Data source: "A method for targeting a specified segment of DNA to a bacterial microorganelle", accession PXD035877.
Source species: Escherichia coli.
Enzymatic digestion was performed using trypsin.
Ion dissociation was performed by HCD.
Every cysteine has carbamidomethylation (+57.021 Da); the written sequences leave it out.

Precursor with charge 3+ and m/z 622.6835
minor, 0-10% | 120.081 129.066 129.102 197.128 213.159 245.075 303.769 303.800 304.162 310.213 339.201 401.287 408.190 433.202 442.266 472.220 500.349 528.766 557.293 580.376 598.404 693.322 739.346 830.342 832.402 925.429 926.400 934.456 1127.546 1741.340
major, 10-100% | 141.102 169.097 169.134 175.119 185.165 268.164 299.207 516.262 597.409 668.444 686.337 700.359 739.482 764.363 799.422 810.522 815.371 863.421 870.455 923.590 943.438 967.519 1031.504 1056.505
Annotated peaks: y1 at 175.119, y3 at 401.287, y4 at 500.349, y5 at 597.409, y5^2+ at 299.207, y6 at 668.444, y7 at 739.482, y8 at 810.522, y9 at 923.590, b4 at 442.266, b5 at 557.293, b6 at 686.337, b7 at 815.371, b7^2+ at 408.190, b8 at 943.438, b8^2+ at 472.220, b9 at 1056.505, b9^2+ at 528.766, b10 at 1127.546, y5-NH3 at 580.376, b8-H2O at 925.429, b8-NH3 at 926.400, internal-AP-CO at 141.102, internal-AP at 169.097, internal-PV-CO at 169.134, internal-VI-CO at 185.165, internal-PV at 197.128, internal-VI at 213.159, internal-DE at 245.075, internal-APV at 268.164, internal-PVI at 310.213, internal-AAPV at 339.201
Best hit: KAEIDEEQLAAAPVIIR (99%)
Modifications: none
Calculated mass: 1865.0258 Da
Explained intensity: 73%
From protein: Arginine--tRNA ligase (argS, Q8XCH2)
Residues: 473-489
Organism: Escherichia coli